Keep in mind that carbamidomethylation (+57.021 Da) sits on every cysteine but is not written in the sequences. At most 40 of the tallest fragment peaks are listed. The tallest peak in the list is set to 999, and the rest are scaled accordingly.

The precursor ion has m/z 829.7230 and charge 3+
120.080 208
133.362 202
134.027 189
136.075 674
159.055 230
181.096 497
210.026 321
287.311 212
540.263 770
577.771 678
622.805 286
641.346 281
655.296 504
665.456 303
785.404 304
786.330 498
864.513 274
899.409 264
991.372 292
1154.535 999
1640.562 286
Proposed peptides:
* IPYQSPVSSSESAPGTIMN[Deamidated]GHGGGR (prob. 90%)
Mods: deamidation on N19
Elemental formula: C104H163N31O38S
Error: -1.0 ppm
Bond coverage: 5 of 24
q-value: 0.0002
Protein's organism: Homo sapiens
Observed mass: 2486.147 Da
Peak assignments: 540.26 is y(6), 655.30 is y(7) +N[Deamidated], 786.33 is y(8) +M, 899.41 is y(9) +I, 1154.54 is y(12) +PGT, 577.77 is y(12) 2+, 136.08 is Imm-Y

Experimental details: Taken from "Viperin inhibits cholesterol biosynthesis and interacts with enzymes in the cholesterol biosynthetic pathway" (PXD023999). The biological material was derived from Homo sapiens. The study asks how the antiviral protein viperin affects cholesterol biosynthesis and which proteins it binds. FLAG-tagged viperin or empty vector was expressed in HEK293T cells, and anti-FLAG immunoprecipitates were analysed by label-free proteomics in triplicate to define the viperin interactome. Proteins were subjected to digestion with trypsin. The spectra come from Orbitrap Fusion, and fragmentation was by HCD.